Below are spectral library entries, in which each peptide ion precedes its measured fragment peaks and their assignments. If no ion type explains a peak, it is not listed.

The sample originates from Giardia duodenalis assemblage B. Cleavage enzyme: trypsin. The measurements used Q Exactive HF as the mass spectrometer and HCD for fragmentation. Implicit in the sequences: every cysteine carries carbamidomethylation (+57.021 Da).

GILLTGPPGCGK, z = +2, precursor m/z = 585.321
> 86.0970[100] [imm(L/I)]
> 773.3610[70] [y8]
> 615.2910[63] [y6]
> 284.1969[62] [b3]
> 672.3120[62] [y7]
> 171.1127[42] [b2]
> 143.1179[31] [a2]
> 886.4413[22] [y9]
> 199.1800[21] [int. IL-28]
> 215.1391[11] [int. LT]
> 227.1746[10] [int. IL]
> 129.1019[10] [y1-18]
> 127.0868[10] [int. GP-28]
> 84.0811[8] [imm(K-17)]
> 272.1604[7] [int. LTG]
> 491.2588[6] [y10-18(2+)]
> 385.2439[6] [int. LLTG]
> 434.7156[6] [y9-18(2+)]
> 364.1632[6] [y3]
> 155.0809[5] [int. GP]
> 147.1134[5] [y1]
> 378.1758[5] [y8-18(2+)]
> 187.1443[5] [int. LT-28]
> 130.0863[4] [y1-17]
> 369.2852[4] [a4]
> 868.4221[4] [y9-18]
> 469.1829[4] [int. PPGCG]
> 537.3352[3] [b6-18]
> 387.1847[3] [y8(2+)]
> 204.1329[3] [y2]
> 999.5161[3] [y10]
> 397.2849[3] [b4]
> 254.1498[3] [int. LTG-18]
Confidence in the match: firm

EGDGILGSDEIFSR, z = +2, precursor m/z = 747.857
> 910.4254[100] [y8]
> 1023.5093[91] [y9]
> 341.1086[30] [b4-18]
> 444.2080[27] [a5]
> 454.1912[17] [b5-18]
> 175.1188[16] [y1]
> 651.3483[15] [y5]
> 853.4050[15] [y7]
> 284.0876[14] [b3-18]
> 359.1190[14] [b4]
> 120.0809[12] [imm(F)]
> 472.2005[10] [b5]
> 169.0606[9] [b2-18]
> 409.2228[8] [y3]
> 766.3726[8] [y6]
> 143.1178[7] [int. GI-28]
> 522.3081[7] [y4]
> 262.1519[6] [y2]
> 173.0554[6] [int. GD]
> 1136.5912[5] [y10]
> 230.0772[5] [int. GDG]
> 171.1127[5] [int. GI]
> 302.0981[5] [b3]
> 892.4136[4] [y8-18]
> 343.1602[4] [int. GDGI]
> 1193.6230[4] [y11]
> 286.1383[4] [int. DGI]
> 258.1455[4] [int. LGS]
> 567.2769[4] [b6-18]
> 1005.4964[4] [y9-18]
> 243.1350[3] [int. EI]
> 199.1810[3] [int. IL-28]
> 187.0717[3] [b2]
> 227.1758[3] [int. IL]
Confidence in the match: firm

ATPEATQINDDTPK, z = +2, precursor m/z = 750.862
> 664.8195[100] [y12(2+)]
> 227.1023[93] [int. PE]
> 1102.5380[70] [y10]
> 129.1025[66] [y1-18]
> 1031.4973[65] [y9]
> 298.1406[58] [int. PEA]
> 244.1654[57] [y2]
> 199.1074[54] [int. TP]
> 802.3935[40] [y7]
> 689.3057[39] [y6]
> 147.1129[37] [y1]
> 930.4562[29] [y8]
> 655.8156[28] [y12-18(2+)]
> 145.0975[27] [a2]
> 173.0927[26] [b2]
> 1328.6418[23] [y12]
> 460.2442[22] [y4]
> 345.2165[18] [y3]
> 1231.5992[18] [y11]
> 399.1906[17] [b4]
> 575.2711[13] [y5]
> 516.2488[13] [y9(2+)]
> 527.2467[13] [int. PEATQ]
> 381.1789[12] [b4-18]
> 130.0872[12] [y1-17]
> 715.3582[12] [y13(2+)]
> 1085.4988[11] [y10-17]
Confidence in the match: firm

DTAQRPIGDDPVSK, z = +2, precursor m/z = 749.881
> 430.2664[100] [y4]
> 1069.4910[99] [b10]
> 234.1448[75] [y2]
> 954.4664[29] [b9]
> 129.1025[29] [y1-18]
> 147.1128[23] [y1]
> 1265.6099[20] [b12]
> 216.1343[16] [y2-18]
> 692.3691[15] [y13(2+)]
> 545.2968[14] [y5]
> 572.2801[10] [b5]
> 741.3716[9] [p-17(2+)]
> 130.0866[9] [y1-17]
> 740.8699[7] [p-18(2+)]
> 782.4075[7] [b7]
> 284.1605[7] [int. PVS]
> 583.7797[6] [b11(2+)]
> 927.4810[6] [y9]
> 169.1335[6] [int. PV-28]
> 717.3480[5] [y7]
> 197.1290[5] [int. PV]
> 1352.6465[5] [b13]
> 270.1080[4] [b3-18]
> 412.2596[4] [y4-18]
> 1334.6405[4] [b13-18]
> 189.0876[3] [a2]
Confidence in the match: firm

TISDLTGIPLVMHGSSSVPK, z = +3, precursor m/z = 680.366
> 187.1441[100] [a2]
> 1238.6534[40] [y12]
> 244.1656[28] [y2]
> 619.8314[26] [y12(2+)]
> 215.1390[22] [b2]
> 417.1996[9] [b4]
> 798.4080[8] [y8]
> 929.4424[8] [y9]
> 399.1869[7] [b4-18]
> 661.3498[6] [y7]
> 316.1497[6] [int. ISD]
> 310.2139[4] [int. PLV]
> 211.1438[4] [int. IP]
> 587.3040[4] [y6-17]
> 704.8843[4] [y14(2+)]
> 1028.5265[4] [y10]
> 755.4091[4] [y15(2+)]
> 226.1550[4] [y2-18]
> 272.1600[3] [int. LTG]
> 183.1494[3] [int. IP-28]
> 147.1132[3] [y1]
> 302.1720[3] [b3]
> 912.9736[3] [y18(2+)]
> 254.1512[3] [int. LTG-18]
> 197.1290[2] [b2-18]
> 514.7656[2] [y10(2+)]
> 1141.6123[2] [y11]
> 201.1239[2] [int. IS]
> 203.0661[2] [int. SD]
> 783.4348[2] [b8-18]
> 803.4429[2] [y16-17(2+)]
Confidence in the match: firm